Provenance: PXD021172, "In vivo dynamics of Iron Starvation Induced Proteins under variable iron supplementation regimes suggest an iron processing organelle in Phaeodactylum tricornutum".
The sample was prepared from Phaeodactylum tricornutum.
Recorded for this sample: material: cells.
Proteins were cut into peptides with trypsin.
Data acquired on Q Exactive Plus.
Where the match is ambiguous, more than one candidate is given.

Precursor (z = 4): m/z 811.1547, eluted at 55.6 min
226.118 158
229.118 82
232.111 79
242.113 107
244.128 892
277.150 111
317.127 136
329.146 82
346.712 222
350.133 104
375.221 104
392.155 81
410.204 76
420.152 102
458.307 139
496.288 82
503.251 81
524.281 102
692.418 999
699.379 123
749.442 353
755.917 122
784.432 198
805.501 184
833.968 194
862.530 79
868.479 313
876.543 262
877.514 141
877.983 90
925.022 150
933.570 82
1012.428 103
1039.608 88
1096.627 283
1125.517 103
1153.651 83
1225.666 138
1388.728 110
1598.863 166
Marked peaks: 226.118 = internal GVS-18, 242.113 = b(3)-18, 244.128 = internal GVS, 317.127 = internal GC[+57.0215]V, 329.146 = internal GDGV, 346.712 = y(6)^2+, 350.133 = internal YEG, 420.152 = b(4), 458.307 = y(4), 503.251 = internal PIYE, 692.418 = y(6), 805.501 = y(7), 876.543 = y(8), 1039.608 = y(9), 1096.627 = y(10), 1225.666 = y(11), 1388.728 = y(12), 1598.863 = y(14)
Ranking:
1. TTGC[+57.0215]VLDSGDGVSH[+57.0215]TVPIYEGYALPHAVIR (very low)
2. TTGC[+57.0215]VLD[+57.0215]SGDGVSHTVPIYEGYALPHAVIR (very low)
3. TTGC[+57.0215]VLDSGD[+57.0215]GVSHTVPIYEGYALPHAVIR (very low)
The peaks do not settle the modification site.